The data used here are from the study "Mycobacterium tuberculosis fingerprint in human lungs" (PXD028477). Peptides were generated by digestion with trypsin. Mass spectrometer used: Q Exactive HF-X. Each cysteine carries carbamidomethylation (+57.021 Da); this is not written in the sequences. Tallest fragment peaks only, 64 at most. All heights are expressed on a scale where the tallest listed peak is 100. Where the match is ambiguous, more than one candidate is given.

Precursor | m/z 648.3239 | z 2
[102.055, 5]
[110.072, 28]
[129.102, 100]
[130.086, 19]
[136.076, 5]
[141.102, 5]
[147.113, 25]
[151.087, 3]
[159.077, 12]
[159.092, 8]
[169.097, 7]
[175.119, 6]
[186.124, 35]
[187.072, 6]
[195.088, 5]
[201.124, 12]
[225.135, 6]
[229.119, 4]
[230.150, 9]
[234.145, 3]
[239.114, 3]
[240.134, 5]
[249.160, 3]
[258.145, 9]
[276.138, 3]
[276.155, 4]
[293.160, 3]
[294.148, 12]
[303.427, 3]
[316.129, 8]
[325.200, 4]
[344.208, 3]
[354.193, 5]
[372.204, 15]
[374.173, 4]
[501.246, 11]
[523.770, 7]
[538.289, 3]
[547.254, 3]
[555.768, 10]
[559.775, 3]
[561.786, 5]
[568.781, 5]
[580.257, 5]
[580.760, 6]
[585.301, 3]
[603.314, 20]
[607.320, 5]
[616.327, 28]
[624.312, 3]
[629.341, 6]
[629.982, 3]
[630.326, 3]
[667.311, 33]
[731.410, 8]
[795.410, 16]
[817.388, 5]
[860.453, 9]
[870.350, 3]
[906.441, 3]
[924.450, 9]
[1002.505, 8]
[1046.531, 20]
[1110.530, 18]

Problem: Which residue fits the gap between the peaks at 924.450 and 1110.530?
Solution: A gap of 186.080 fits tryptophan (W), residue mass 186.079.

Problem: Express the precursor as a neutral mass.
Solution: Computed: 1294.633 Da. Method: (m/z − 1.00728) × 2.

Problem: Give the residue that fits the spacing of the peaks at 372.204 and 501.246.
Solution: A difference of 129.042 is observed; it matches glutamate (E), residue mass 129.043.

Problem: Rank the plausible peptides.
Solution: GKWEKPFEM(+15.99)K (99%)

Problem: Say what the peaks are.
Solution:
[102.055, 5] Imm-E
[110.072, 28] none
[129.102, 100] y1-H2O
[130.086, 19] y1-NH3
[136.076, 5] none
[141.102, 5] none
[147.113, 25] y1
[151.087, 3] none
[159.077, 12] none
[159.092, 8] Imm-W
[169.097, 7] b2-NH3
[175.119, 6] none
[186.124, 35] b2
[187.072, 6] none
[195.088, 5] none
[201.124, 12] none
[225.135, 6] none
[229.119, 4] none
[230.150, 9] y2-CH4SO
[234.145, 3] none
[239.114, 3] none
[240.134, 5] none
[249.160, 3] none
[258.145, 9] none
[276.138, 3] y2-H2O
[276.155, 4] none
[293.160, 3] none
[294.148, 12] y2
[303.427, 3] none
[316.129, 8] none
[325.200, 4] none
[344.208, 3] a3
[354.193, 5] b3-H2O
[372.204, 15] b3
[374.173, 4] internal PFE
[501.246, 11] b4
[523.770, 7] y8-CH4SO++
[538.289, 3] none
[547.254, 3] y8-NH3++
[555.768, 10] y8++
[559.775, 3] none
[561.786, 5] none
[568.781, 5] none
[580.257, 5] none
[580.760, 6] none
[585.301, 3] none
[603.314, 20] y5-CH4SO
[607.320, 5] none
[616.327, 28] precursor-CH4SO++
[624.312, 3] none
[629.341, 6] b5
[629.982, 3] none
[630.326, 3] none
[667.311, 33] y5
[731.410, 8] y6-CH4SO
[795.410, 16] y6
[817.388, 5] none
[860.453, 9] y7-CH4SO
[870.350, 3] none
[906.441, 3] y7-H2O
[924.450, 9] y7
[1002.505, 8] b8
[1046.531, 20] y8-CH4SO
[1110.530, 18] y8

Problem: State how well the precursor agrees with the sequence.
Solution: By calculation the m/z is 648.3263, which means an error of -3.7 ppm.

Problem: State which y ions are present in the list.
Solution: y1, y2, y5, y6, y7 and y8.

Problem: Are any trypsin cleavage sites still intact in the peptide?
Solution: 1 skipped, after K2.